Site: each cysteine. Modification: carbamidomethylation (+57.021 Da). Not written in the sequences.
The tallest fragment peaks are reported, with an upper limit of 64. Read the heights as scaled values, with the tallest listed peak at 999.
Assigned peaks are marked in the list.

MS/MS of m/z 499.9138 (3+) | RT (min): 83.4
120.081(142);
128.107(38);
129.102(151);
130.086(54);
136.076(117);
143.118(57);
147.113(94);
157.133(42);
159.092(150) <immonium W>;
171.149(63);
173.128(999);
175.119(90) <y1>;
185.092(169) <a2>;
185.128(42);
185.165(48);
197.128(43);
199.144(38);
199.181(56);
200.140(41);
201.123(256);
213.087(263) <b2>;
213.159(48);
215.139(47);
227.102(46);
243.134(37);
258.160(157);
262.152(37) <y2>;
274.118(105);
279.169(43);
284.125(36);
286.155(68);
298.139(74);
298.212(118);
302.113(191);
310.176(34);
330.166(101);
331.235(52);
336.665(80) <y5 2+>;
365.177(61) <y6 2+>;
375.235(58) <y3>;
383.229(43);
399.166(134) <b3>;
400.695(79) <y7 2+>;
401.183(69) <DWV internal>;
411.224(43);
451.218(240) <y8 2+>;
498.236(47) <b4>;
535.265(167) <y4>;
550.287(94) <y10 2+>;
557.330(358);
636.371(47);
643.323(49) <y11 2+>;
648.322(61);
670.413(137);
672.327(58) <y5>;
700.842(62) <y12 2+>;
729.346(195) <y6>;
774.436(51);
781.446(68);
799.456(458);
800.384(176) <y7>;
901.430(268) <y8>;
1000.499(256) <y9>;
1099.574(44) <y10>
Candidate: PDWVVTAGHCISR
Reliability: very high, 99%
Other contenders: none in contention
Formula: C65H100N20O19S | Calculated mass: 1496.7194 Da | Matched intensity: 38% | Cleavages seen: 12 of 12 | Measured neutral mass: 1496.720 Da | Termini: one end was not made by the enzyme | Order not shown by the fragments: none

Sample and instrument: Recorded for this sample: organism: human gut microbiota; material: fecal microbes (stool). For digestion, trypsin was used. MS instrument: Orbitrap Fusion | fragmentation: HCD.